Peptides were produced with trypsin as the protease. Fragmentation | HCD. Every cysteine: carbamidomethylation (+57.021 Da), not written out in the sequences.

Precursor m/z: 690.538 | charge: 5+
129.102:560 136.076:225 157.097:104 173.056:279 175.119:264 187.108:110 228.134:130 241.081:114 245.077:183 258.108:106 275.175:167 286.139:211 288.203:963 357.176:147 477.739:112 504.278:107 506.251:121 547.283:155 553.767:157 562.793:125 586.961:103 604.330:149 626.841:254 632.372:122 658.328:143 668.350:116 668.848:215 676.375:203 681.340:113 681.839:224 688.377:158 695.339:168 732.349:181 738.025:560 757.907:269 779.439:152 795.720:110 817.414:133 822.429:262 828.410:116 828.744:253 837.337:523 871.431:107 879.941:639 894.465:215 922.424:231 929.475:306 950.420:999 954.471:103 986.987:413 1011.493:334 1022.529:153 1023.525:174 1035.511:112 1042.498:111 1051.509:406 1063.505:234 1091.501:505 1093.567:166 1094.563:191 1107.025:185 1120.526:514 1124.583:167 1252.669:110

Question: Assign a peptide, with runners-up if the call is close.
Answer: SDYDREALLGVQEDVDEYVKLGHEEQQKR
Conf.: firm, 99%
Could also be: none found

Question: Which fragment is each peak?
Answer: 129.102 [internal GV-CO] | 136.076 [Imm-Y] | 157.097 [internal GV] | 175.119 [y(1)+] | 228.134 [internal VQ] | 245.077 [internal ED] | 258.108 [internal QE] | 357.176 [internal VQE] | 477.739 [y(7)++] | 506.251 [y(8)++] | 562.793 [y(9)++] | 586.961 [y(14)+++] | 626.841 [y(10)++] | 658.328 [y(16)+++] | 676.375 [y(11)++] | 688.377 [y(5)+] | 757.907 [y(12)++] | 817.414 [y(6)+] | 822.429 [y(13)++] | 837.337 [b(7)+] | 871.431 [y(14)-NH3++] | 879.941 [y(14)++] | 922.424 [a(8)+] | 929.475 [y(15)++] | 950.420 [b(8)+] | 954.471 [y(7)+] | 986.987 [y(16)++] | 1011.493 [y(8)+] | 1035.511 [a(9)+] | 1042.498 [y(17)-H2O++] | 1051.509 [y(17)++] | 1063.505 [b(9)+] | 1107.025 [y(18)-NH3++] | 1120.526 [b(10)+] | 1124.583 [y(9)+] | 1252.669 [y(10)+]

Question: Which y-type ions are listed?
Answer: y1, y5, y6, y7, y8, y9, y10, y11, y12, y13, y14, y15, y16 and y17.

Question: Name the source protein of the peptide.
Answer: Reticulocalbin-2 (RCN2, Q14257), residues 37 to 65.